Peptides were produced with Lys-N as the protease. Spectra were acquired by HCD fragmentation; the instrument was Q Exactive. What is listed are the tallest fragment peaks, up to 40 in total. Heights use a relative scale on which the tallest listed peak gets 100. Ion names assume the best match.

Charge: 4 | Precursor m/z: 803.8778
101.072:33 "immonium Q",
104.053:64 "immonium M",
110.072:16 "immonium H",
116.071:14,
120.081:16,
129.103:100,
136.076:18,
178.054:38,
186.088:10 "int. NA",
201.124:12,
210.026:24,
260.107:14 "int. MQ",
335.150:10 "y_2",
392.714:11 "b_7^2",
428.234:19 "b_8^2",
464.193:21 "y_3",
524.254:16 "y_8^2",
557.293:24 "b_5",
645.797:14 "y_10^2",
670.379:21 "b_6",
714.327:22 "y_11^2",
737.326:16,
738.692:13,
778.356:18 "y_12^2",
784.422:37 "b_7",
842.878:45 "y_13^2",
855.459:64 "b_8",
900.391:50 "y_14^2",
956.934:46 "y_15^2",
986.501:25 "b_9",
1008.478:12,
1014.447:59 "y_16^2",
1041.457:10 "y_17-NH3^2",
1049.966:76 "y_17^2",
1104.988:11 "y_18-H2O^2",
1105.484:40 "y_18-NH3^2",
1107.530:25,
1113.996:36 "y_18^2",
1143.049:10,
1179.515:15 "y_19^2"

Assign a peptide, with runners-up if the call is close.
KLEADINAMQADLDEQHNEVRQAEERC[+57.0215]
Probability correct: 99%

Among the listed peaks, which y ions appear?
y2, y3, y8, y10, y11, y12, y13, y14, y15, y16, y17, y18 and y19.

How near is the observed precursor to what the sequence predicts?
By calculation the m/z is 803.8728, which means an error of +6.2 ppm.